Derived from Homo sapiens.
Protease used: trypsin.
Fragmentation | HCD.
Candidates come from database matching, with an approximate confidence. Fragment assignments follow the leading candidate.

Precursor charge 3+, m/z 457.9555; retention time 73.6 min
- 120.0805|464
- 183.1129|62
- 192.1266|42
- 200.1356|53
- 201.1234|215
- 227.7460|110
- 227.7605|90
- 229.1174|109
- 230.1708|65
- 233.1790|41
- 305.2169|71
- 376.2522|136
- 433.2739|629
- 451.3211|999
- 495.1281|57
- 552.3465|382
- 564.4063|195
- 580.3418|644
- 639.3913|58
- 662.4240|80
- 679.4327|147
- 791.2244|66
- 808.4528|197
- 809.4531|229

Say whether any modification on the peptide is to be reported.
Yes: a TMTpro tag on the N-terminus and a TMTpro tag on K7.

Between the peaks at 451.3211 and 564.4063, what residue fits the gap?
gap=113.0852; residue=leucine or isoleucine (L/I); residue mass=113.0841

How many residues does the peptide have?
Residues: 7.

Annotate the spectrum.
Imm-F = 120.0805; int(LD-CO) = 201.1234; int(LD) = 229.1174; tag ion = 305.2169; b1 = 376.2522; b2 = 433.2739; y1 = 451.3211; a3 = 552.3465; y2 = 564.4063; b3 = 580.3418; y3 = 679.4327; b5 = 808.4528

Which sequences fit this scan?
(+304.21)-AGFLDLK(+304.21) (near certain)